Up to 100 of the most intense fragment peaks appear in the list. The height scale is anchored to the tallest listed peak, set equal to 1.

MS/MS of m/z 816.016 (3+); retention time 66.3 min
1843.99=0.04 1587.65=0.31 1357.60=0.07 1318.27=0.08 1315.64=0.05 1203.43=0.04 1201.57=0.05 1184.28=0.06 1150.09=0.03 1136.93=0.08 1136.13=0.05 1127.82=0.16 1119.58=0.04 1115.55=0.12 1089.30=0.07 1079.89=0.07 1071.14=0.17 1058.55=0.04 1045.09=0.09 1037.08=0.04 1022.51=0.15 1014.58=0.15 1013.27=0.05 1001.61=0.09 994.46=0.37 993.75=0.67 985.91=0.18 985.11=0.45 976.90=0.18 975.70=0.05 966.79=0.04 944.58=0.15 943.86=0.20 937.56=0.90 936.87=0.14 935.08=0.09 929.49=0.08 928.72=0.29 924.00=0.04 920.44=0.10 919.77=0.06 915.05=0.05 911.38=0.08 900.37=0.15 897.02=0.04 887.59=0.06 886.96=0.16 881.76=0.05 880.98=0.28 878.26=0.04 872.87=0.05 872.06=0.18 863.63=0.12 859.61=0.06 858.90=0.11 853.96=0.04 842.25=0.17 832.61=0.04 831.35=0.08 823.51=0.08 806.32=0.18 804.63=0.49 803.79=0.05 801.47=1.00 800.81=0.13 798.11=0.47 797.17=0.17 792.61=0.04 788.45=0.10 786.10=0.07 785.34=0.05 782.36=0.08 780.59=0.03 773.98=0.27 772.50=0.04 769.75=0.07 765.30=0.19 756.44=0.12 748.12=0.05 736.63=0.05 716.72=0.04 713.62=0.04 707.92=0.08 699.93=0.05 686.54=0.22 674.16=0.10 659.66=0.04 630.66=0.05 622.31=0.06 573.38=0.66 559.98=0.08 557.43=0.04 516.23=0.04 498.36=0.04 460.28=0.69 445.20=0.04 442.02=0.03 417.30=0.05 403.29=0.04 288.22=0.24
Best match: DNQSDNGQDDNDNNVDILGDLR [very strong, 99%]
Formula: C94H148N32O45
Monoisotopic mass: 2445.0276 Da
Explained intensity: 58%
From protein: Uncharacterized protein (NPIL_72661, A0A8X6MMH5)
Location: 550-571
Organism: Nephila pilipes
Neutral mass: 2445.026 Da
Order not fixed by the main ion series: D1-Q3
Ion assignments: y7 801.47; b17^2+ 937.56; y4 460.28; b18^2+ 993.75; y5 573.38; b18-H2O^2+ 985.11; y14 1587.65; b16^2+ 880.98; b14^2+ 773.98; y2 288.22; y6 686.54; y17^2+ 943.86; b16-H2O^2+ 872.06; b8-NH3 842.25; b20-H2O^2+ 1071.14; y16^2+ 886.96; y9 1014.58; b19^2+ 1022.51; y15^2+ 858.90; b6 674.16; y17-H2O^2+ 935.08; y18^2+ 1001.61; y19^2+ 1045.09; b15^2+ 823.51; b21^2+ 1136.93; a8 831.35; b13-H2O^2+ 707.92; b10 1089.30; y12 1357.60; b20^2+ 1079.89; y11^2+ 622.31; y14-H2O^2+ 785.34; y3 403.29; b11 1203.43; b13^2+ 716.72; b4 445.20; b12^2+ 659.66

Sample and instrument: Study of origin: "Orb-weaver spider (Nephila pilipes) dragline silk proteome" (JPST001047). Organism(s): Nephila pilipes. Experimental condition: material: dragline silk. The peptides come from proteins digested with trypsin. Measured on LTQ Orbitrap. Low-resolution MS/MS; allow 0.5 m/z on fragment masses.